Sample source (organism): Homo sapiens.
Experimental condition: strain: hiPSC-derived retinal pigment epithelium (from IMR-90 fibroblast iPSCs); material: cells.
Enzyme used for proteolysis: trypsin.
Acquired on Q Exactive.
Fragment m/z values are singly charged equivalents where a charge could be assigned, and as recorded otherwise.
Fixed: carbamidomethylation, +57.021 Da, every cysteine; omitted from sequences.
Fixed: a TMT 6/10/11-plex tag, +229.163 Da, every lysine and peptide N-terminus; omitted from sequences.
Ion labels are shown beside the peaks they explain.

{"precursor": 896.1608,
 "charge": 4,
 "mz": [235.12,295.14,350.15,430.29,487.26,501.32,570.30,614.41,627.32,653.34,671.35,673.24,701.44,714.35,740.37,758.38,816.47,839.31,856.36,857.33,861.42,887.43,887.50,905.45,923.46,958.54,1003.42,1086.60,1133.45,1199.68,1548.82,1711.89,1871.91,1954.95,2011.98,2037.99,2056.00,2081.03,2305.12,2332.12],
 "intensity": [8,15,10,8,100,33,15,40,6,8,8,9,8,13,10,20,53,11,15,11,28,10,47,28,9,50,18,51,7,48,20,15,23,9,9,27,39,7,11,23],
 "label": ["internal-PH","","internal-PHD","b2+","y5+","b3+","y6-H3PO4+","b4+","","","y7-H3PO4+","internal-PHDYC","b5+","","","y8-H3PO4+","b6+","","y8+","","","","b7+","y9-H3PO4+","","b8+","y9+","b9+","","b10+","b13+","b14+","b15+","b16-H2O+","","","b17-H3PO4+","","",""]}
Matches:
  TVAISDAAQLPHDYCTT[Phospho]PGGTLFSTT[Phospho]PGGTR | 0.60
  TVAISDAAQLPHDYCT[Phospho]TPGGTLFSTT[Phospho]PGGTR | 0.25
  TVAISDAAQLPHDYCTTPGGT[Phospho]LFSTT[Phospho]PGGTR | 0.15
Same sequence; the site is what is uncertain.
Source protein: Eukaryotic translation initiation factor 4E-binding protein 2 (EIF4EBP2, Q13542)
Protein's organism: Homo sapiens
Neutral mass: 3580.614 Da